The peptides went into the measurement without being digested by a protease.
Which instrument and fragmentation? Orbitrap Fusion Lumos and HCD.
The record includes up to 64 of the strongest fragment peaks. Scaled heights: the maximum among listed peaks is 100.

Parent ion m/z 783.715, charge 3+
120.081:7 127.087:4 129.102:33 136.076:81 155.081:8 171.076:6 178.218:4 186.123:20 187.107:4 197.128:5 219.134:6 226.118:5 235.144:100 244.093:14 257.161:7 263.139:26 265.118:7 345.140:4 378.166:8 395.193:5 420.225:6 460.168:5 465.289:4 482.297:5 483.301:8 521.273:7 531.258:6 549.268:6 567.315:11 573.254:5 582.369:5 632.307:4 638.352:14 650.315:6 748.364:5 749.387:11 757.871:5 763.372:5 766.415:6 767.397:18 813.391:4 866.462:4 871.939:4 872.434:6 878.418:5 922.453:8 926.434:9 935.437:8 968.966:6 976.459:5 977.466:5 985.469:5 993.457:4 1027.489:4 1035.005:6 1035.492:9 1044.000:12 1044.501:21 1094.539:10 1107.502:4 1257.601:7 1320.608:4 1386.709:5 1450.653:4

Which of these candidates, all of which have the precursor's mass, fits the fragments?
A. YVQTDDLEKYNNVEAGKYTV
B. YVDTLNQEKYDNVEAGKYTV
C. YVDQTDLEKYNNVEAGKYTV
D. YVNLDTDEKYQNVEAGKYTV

The answer is C. Matches among the b and y ions: 11 for A, 9 for B, 13 for C and 7 for D.

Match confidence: 99%
Labelled peaks:
235.144: a2
136.076: imm Y
263.139: b2
1044.501: y18 2+ isotope
186.123: GK internal
767.397: y7
638.352: y6
244.093: DQ internal
1044.000: y18 2+
567.315: y5
749.387: y7-H2O
1094.539: y10
1035.492: y18-NH3 2+
922.453: y16 2+
378.166: b3
1257.601: y11
265.118: YT internal
257.161: AGK internal
420.225: AGKY internal
219.134: y2
872.434: y15 2+ isotope
1035.005: y18-H2O 2+
977.466: y17-H2O 2+
757.871: y13 2+
460.168: DQTD internal
1107.502: b19-H2O 2+
345.140: DQT internal
871.939: y15 2+
866.462: y8